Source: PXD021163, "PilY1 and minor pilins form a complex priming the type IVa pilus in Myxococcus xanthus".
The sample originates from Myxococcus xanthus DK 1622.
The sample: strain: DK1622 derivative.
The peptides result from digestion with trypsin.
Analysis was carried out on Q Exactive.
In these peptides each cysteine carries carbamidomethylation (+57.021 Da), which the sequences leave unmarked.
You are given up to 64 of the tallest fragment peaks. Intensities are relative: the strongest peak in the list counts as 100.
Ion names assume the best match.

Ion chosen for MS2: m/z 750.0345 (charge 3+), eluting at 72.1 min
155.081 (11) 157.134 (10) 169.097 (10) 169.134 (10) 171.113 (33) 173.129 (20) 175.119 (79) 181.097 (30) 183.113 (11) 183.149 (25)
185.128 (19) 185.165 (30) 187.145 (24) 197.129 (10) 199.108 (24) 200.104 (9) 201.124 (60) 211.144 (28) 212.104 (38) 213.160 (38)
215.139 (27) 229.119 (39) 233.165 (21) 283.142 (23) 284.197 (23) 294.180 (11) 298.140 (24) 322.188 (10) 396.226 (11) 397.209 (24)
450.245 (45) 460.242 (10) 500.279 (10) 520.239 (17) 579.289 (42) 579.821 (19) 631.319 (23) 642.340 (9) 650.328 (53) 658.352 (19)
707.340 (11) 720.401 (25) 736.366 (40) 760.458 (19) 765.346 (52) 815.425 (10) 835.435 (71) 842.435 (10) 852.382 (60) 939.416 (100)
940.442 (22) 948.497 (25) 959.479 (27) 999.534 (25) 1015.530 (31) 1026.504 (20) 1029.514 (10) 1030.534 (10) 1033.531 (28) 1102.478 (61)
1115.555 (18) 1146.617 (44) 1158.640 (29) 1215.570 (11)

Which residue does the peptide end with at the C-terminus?
Arginine, R.

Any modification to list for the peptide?
The answer is no.

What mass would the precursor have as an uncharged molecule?
It is 2247.082 Da, since (m/z − 1.00728) × 3 gives that value.

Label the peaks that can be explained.
  175.119 y1 +R
  322.188 y2 +F
  450.245 y4 +GA
  579.289 y5 +E
  650.328 y6 +A
  765.346 y7 +D
  852.382 y8 +S
  939.416 y9 +S
  1102.478 y10 +Y
  1215.570 y11 +L
  707.340 y13(2+) +PT
  736.366 b6
  835.435 b7 +V
  1033.531 b9 +PT
  1146.617 b10 +L
  1015.530 b9-H2O
  169.097 int PA
  169.134 int VP-CO
  171.113 int PT-CO
  181.097 int PT-H2O
  187.145 int TL-CO
  197.129 int VP
  199.108 int PT
  201.124 int EV-CO
  215.139 int TL
  229.119 int EV
  298.140 int PAE
  397.209 int PAEV

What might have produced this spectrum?
1) KFYPAEVPTLYSSDAEGAFR (very high, 99%)

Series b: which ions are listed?
b6, b7, b9 and b10.

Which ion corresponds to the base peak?
Assignment for m/z 939.416: y9, i.e. the last 9 residues (SSDAEGAFR), charge 1+.

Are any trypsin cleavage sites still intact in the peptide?
Count: 1. Location: after K1.